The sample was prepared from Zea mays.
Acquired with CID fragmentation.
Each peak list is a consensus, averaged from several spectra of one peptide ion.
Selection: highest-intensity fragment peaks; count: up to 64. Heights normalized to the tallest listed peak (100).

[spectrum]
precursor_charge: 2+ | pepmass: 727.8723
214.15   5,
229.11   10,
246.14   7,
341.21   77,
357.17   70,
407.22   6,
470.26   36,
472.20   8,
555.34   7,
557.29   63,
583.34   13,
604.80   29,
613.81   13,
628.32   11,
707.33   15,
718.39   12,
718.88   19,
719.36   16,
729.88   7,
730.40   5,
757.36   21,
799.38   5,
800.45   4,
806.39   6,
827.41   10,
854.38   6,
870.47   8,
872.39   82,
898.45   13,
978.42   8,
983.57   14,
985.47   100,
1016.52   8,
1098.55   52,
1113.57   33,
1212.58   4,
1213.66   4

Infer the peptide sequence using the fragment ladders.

The precursor m/z of 727.8723 at charge 2+ translates to a neutral mass of 1453.730 Da.

We read the y series from the C-terminus, starting from water plus a proton (19.018):
y? 341.21: +322.19 = a stretch that the mass alone does not identify
y? 557.29: +216.08 = a gap (could be C + L/I, or D + T, or E + S, in either order)
y? 628.32: +71.03 = A
y? 757.36: +129.04 = E
y? 872.39: +115.03 = D
y? 1098.55: +226.16 = perhaps L/I + L/I
The last y ion falls 356.19 short of MH+, which corresponds to a stretch that the mass alone does not identify

The b ions, taken from the N-terminus, build up from a proton (1.007):
b2 229.11: +228.10 = a gap (could be D + L/I, or E + V, or M + P, or N + N, in either order)
b3 357.17: +128.06 = Q
b4 470.26: +113.09 = L/I
b5 583.34: +113.08 = L/I
b7 827.41: +244.07 = a gap (could be D + E, or M(+15.99) + P, in either order)
b8 898.45: +71.04 = A
b9 985.47: +87.02 = S

Given the precursor mass, the b ion at 985.47 and the y ion at 341.21 break bonds that are 129.06 apart: E

Putting the steps together: [228.10]QLLDEASE[322.19]. This is not a full sequence. L stands for leucine or isoleucine, which have the same mass.

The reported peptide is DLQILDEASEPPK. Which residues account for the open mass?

The gap of 228.10 is DL, calculated 228.111.
The gap of 322.19 is PPK, calculated 322.200.
Calculated mass 1453.730 Da; observed 1453.730 Da.

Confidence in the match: 99%
Fragment matches: [(341.21, "y3"), (557.29, "y5"), (628.32, "y6"), (757.36, "y7"), (872.39, "y8"), (1098.55, "y10"), (613.81, "y11^2+"), (229.11, "b2"), (357.17, "b3"), (470.26, "b4"), (583.34, "b5"), (827.41, "b7"), (898.45, "b8"), (985.47, "b9"), (854.38, "y8-H2O"), (604.80, "y11-H2O^2+"), (555.34, "a5"), (719.36, "parent-NH3^2+")]